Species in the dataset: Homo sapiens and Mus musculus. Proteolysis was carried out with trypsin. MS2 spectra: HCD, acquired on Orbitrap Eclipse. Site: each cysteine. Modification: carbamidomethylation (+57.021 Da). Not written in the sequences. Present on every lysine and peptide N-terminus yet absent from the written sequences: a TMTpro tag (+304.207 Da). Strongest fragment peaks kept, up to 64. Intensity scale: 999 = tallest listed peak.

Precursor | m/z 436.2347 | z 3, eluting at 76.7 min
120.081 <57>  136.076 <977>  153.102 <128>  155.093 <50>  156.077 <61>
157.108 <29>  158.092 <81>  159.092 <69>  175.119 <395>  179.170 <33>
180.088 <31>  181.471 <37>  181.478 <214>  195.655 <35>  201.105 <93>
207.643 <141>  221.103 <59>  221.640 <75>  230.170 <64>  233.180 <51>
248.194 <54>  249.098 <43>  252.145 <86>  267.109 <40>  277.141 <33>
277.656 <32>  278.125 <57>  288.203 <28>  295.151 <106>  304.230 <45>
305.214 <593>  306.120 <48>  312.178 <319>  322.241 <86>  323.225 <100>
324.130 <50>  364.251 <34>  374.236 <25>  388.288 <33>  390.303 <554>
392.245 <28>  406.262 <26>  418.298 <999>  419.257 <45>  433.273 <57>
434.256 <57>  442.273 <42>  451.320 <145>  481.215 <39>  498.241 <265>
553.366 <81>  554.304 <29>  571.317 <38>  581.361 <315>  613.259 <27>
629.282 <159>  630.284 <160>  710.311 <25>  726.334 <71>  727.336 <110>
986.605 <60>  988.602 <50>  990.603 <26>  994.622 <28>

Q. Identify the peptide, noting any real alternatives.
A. IYPMGEHR
Match confidence: 99%

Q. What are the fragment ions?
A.
136.076,imm(Y)
157.108,y1-H2O
158.092,y1-NH3
175.119,y1
249.098,int(EH-H2O)
267.109,int(EH)
295.151,y2-NH3
305.214,tag ion
306.120,int(GEH-H2O)
312.178,y2
324.130,int(GEH)
390.303,a1
418.298,b1
481.215,y4-NH3
498.241,y4
553.366,a2
581.361,b2
629.282,y5
726.334,y6

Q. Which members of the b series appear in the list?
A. b1 and b2.

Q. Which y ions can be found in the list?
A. y1, y2, y4, y5 and y6.

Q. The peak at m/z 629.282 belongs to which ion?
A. For m/z 629.282, the assignment is y5: the last 5 residues (MGEHR), charge 1+.

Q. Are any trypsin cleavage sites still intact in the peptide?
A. Missed cleavages: none.